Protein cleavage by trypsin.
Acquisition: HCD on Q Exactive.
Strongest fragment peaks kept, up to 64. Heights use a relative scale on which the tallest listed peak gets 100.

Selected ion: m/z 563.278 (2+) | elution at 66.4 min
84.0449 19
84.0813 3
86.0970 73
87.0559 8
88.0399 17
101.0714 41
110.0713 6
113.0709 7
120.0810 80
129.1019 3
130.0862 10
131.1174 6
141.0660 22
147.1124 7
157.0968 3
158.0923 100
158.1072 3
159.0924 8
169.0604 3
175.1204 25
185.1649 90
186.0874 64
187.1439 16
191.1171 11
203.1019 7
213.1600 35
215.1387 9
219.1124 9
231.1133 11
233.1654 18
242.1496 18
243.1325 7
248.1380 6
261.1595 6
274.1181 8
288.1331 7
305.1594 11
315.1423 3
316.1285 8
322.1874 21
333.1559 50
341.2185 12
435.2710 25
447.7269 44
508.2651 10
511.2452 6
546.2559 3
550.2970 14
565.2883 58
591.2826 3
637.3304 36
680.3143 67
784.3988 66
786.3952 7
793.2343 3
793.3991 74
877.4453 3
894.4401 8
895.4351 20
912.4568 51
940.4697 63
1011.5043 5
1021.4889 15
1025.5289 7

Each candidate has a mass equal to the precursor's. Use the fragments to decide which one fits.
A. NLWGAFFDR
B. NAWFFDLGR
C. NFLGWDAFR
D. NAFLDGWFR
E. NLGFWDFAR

Candidate D. b and y ions that find a matching peak: 2 for A, 4 for B, 3 for C, 10 for D and 2 for E.

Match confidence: confident
Fragment annotation: a2 158.0923, immonium F 120.0810, y6 793.3991, immonium L/I 86.0970, y5 680.3143, b2 186.0874, y7 940.4697, y4 565.2883, b3 333.1559, y1 175.1204, y2 322.1874, internal-FL-CO 233.1654, immonium D 88.0399, a3 305.1594, internal-AF-CO 191.1171, y3 508.2651, internal-AF 219.1124, a1 87.0559, b3-NH3 316.1285, immonium W 159.0924, internal-FL 261.1595, y8 1011.5043, b3-H2O 315.1423, b2-NH3 169.0604
Further peaks fit a co-eluting peptide: VLQFSDLFR, charge 2, m/z 562.81; its peaks: b2 213.1600, b3 341.2185, y3 435.2710, y4 550.2970, y5 637.3304, y6 784.3988, y7 912.4568